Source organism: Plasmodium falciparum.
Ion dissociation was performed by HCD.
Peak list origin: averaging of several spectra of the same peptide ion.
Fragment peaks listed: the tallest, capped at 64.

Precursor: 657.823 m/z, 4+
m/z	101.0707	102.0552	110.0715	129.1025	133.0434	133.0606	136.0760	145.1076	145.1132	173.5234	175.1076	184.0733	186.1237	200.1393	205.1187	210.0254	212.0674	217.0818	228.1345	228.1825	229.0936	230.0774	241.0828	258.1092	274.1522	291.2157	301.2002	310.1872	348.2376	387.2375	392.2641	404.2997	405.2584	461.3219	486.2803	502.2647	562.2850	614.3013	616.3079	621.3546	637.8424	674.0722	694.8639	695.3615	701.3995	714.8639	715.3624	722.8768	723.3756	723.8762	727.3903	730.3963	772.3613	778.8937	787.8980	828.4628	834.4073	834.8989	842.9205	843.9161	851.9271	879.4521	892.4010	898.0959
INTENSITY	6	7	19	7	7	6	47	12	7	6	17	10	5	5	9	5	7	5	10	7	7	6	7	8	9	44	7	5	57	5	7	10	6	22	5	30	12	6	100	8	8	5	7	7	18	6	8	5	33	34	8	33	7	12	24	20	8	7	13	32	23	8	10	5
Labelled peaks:
291.2157  y1 +K(+144.10)
348.2376  y2 +G
461.3219  y3 +L
621.3546  y4 +C(+57.02)
879.4521  y8
772.3613  y14(2+)
274.1522  b1 +(+144.10)-E
387.2375  b2 +L
502.2647  b3 +D
616.3079  b4 +N
828.4628  b6 +LV
637.8424  y12-H3PO4(2+)
694.8639  y13-H3PO4(2+)
723.3756  y14-H3PO4(2+)
787.8980  y15-H3PO4(2+)
851.9271  y16-H3PO4(2+)
892.4010  y16-NH3(2+)
200.1393  internal NL-CO
228.1345  internal NL
229.0936  internal GNG
230.0774  internal DN
258.1092  internal QE
101.0707  imm. Q
102.0552  imm. E
133.0434  imm. C(cam)
145.1076  tag ion
695.3615  y13-H3PO4(2+)+i
723.8762  y14-H3PO4(2+)+i
Peptide matches:
  (+144.10)-ELDNLVQEGNGS(+79.97)RLGGGSC(+57.02)LGK(+144.10) (0.50)
  (+144.10)-ELDNLVQEGNGSRLGGGS(+79.97)C(+57.02)LGK(+144.10) (0.45)
The site of the modification is ambiguous.
Source protein: Chloroquine resistance transporter (CRT, Q8IBZ9); Location: 22-43; Organism: Plasmodium falciparum